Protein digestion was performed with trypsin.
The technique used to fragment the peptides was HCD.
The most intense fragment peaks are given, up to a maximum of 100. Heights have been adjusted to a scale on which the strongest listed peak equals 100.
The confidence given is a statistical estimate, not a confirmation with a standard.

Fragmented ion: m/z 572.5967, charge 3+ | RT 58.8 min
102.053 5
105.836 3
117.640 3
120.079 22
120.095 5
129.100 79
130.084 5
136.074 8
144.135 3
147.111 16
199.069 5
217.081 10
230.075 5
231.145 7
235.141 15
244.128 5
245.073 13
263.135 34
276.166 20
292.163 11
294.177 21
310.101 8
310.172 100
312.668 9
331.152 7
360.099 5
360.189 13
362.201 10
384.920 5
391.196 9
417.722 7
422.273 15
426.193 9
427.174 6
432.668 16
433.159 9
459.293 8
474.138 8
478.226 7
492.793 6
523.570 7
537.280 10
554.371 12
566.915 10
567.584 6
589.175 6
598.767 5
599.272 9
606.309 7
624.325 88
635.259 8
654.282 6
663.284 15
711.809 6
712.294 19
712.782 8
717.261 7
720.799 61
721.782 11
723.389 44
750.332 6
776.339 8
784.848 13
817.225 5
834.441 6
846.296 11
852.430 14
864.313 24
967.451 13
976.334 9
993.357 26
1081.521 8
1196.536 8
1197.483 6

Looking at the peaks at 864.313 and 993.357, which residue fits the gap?
The spacing of 129.044 matches glutamate (E), whose residue mass is 129.043.

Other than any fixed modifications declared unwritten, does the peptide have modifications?
Yes. Present: deamidation on N3.

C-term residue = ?
Lysine, symbol K.

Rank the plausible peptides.
FKN(+0.98)EDNDEVSDKFK - confident

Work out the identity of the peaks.
102.053 (immonium E); 120.079 (immonium F); 129.100 (y1-H2O); 130.084 (y1-NH3); 147.111 (y1); 217.081 (N(+0.98)E-CO internal); 230.075 (DN internal); 244.128 (KN(+0.98) internal); 245.073 (N(+0.98)E internal); 276.166 (b2); 294.177 (y2); 312.668 (y5 2+); 360.099 (N(+0.98)ED internal); 362.201 (y6 2+); 391.196 (b3); 417.722 (y7-H2O 2+); 422.273 (y3); 432.668 (b7 2+); 474.138 (N(+0.98)EDN internal); 478.226 (SDKF internal); 523.570 (y13 3+); 566.915 (parent-NH3 3+); 598.767 (y10 2+); 606.309 (y5-H2O); 624.325 (y5); 635.259 (b5); 654.282 (y11-H2O 2+); 663.284 (y11 2+); 711.809 (b12 2+); 712.294 (y12-NH3 2+); 720.799 (y12 2+); 723.389 (y6); 776.339 (b13-H2O 2+); 784.848 (y13 2+); 834.441 (y7-H2O); 852.430 (y7); 864.313 (b7); 967.451 (y8); 976.334 (b8-NH3); 993.357 (b8); 1081.521 (y9); 1196.536 (y10)